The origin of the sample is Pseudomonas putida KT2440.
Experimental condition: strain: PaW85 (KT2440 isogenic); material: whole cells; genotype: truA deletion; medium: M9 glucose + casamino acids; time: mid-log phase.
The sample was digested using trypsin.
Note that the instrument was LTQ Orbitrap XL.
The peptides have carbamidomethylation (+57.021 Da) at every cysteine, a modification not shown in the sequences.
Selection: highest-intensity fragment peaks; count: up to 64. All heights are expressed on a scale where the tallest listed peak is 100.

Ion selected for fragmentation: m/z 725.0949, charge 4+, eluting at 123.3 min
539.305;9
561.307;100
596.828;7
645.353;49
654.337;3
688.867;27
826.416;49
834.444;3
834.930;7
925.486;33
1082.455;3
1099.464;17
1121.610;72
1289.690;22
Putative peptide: VGDQDTGPNTGGMGAYSPAPVVTADVHQR (prob. 0.55); else VGDKDTGPNTGGMGAYSPAPVVTADVHQR (prob. 0.35)
The evidence is split between these peptides.
Measured neutral mass: 2896.350 Da
Fragment annotation, assuming the first: 539.305 y4 | 654.337 y5 | 826.416 y7 | 925.486 y8 | 1121.610 y10 | 561.307 y10²⁺ | 596.828 y11²⁺ | 1289.690 y12 | 645.353 y12²⁺ | 688.867 y13²⁺ | 1099.464 b12